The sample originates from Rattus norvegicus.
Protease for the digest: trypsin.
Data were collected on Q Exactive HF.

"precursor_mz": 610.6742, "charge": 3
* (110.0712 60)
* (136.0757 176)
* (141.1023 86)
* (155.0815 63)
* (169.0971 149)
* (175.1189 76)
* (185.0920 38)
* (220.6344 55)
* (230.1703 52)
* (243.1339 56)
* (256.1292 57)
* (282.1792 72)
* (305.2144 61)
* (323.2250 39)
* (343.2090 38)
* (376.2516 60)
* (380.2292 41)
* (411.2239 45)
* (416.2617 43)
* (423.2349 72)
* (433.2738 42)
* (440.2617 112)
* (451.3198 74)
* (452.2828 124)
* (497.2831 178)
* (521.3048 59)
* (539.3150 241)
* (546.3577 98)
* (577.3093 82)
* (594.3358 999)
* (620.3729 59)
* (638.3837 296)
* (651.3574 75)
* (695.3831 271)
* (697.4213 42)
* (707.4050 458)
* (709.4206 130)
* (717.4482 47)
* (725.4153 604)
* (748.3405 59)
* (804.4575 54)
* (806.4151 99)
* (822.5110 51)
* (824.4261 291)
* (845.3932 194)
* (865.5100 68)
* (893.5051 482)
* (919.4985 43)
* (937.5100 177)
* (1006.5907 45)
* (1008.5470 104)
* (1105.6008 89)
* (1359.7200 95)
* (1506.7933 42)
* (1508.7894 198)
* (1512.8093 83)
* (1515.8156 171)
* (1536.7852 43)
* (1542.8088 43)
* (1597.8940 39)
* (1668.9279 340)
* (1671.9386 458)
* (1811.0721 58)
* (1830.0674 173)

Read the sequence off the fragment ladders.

Taking the precursor at m/z 610.6742 with its charge of 3+, we get a neutral mass of 1829.001 Da.

The y series is read from the C-terminus and starts from water plus a proton (19.018):
y1 175.1189: +156.1011 = R
y3 343.2090: +168.0901 = possibly A + P
y4 440.2617: +97.0527 = P
y5 497.2831: +57.0214 = G
y6 594.3358: +97.0527 = P
y7 695.3831: +101.0473 = T
y8 824.4261: +129.0430 = E
y9 937.5100: +113.0839 = L/I
y10 1008.5470: +71.0370 = A
y11 1105.6008: +97.0538 = P
From the last y ion to the intact peptide (MH+): 724.41 = a stretch that the mass alone does not identify

b series, N-terminal residue first, counted from a proton (1.007):
b1 452.2828: +451.2755 = F with the terminal +304.21
b2 539.3150: +87.0322 = S
b3 638.3837: +99.0687 = V
b4 725.4153: +87.0316 = S
b6 893.5051: +168.0898 = possibly A + P
b7 1006.5907: +113.0856 = L/I

So far the sequence reads [+304.2071]-FSVSPALETPGP[168.0901]R, with masses in place of the unread parts. L = Leu or Ile.

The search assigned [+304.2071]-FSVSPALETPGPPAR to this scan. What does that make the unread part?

The gap of 168.0901 is PA, calculated 168.090.
Calculated mass 1829.001 Da; observed 1829.001 Da.

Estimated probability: 0.99
Fragment assignments: 594.3358 [y6] | 725.4153 [b4] | 893.5051 [b6] | 707.4050 [b4-H2O] | 638.3837 [b3] | 824.4261 [y8] | 695.3831 [y7] | 539.3150 [b2] | 497.2831 [y5] | 937.5100 [y9] | 169.0971 [int. PA] | 452.2828 [b1] | 440.2617 [y4] | 1008.5470 [y10] | 806.4151 [y8-H2O] | 1105.6008 [y11] | 141.1023 [int. PA-CO] | 577.3093 [y6-NH3] | 175.1189 [y1] | 282.1792 [int. PAL] | 423.2349 [y4-NH3] | 865.5100 [a6] | 155.0815 [int. PG] | 305.2144 [whole tag] | 620.3729 [b3-H2O] | 521.3048 [b2-H2O] | 256.1292 [int. SPA] | 243.1339 [int. LE] | 220.6344 [y4^2] | 804.4575 [b5-H2O] | 1006.5907 [b7] | 411.2239 [int. PALE] | 919.4985 [y9-H2O] | 697.4213 [a4] | 185.0920 [int. SP] | 343.2090 [y3]